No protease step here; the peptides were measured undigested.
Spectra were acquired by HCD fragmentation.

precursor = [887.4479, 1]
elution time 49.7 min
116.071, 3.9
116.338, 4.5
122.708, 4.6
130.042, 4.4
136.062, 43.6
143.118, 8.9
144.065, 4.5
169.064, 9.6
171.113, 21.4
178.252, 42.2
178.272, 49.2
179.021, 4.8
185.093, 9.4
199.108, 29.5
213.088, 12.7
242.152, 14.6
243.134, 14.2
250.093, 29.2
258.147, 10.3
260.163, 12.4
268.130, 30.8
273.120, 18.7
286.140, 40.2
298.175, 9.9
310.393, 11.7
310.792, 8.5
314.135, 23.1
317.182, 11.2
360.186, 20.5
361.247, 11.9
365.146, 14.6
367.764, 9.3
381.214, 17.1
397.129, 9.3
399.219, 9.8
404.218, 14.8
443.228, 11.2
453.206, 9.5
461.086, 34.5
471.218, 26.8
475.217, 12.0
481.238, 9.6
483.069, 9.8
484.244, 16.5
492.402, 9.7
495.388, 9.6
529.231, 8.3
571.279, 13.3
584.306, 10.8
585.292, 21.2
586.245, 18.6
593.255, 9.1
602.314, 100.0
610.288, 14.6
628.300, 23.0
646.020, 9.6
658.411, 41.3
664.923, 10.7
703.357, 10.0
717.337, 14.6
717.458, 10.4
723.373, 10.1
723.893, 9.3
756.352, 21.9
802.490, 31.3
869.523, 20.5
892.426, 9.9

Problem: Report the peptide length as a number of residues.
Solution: 9 residues in total.

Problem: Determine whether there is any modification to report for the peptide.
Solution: No, nothing to report.

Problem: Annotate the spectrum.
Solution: 260.163: y2, 317.182: y3, 404.218: y4, 602.314: y6, 717.337: y7, 171.113: b2, 286.140: b3, 484.244: b5, 571.279: b6, 628.300: b7, 756.352: b8, 242.152: y2-18, 584.306: y6-18, 585.292: y6-17, 610.288: b7-18, 143.118: a2, 258.147: a3, 273.120: int. SGQ, 314.135: int. DPT, 471.218: int. PTSGQ

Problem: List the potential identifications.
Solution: AVDPTSGQL
P(correct): 99%
Runners-up: none in contention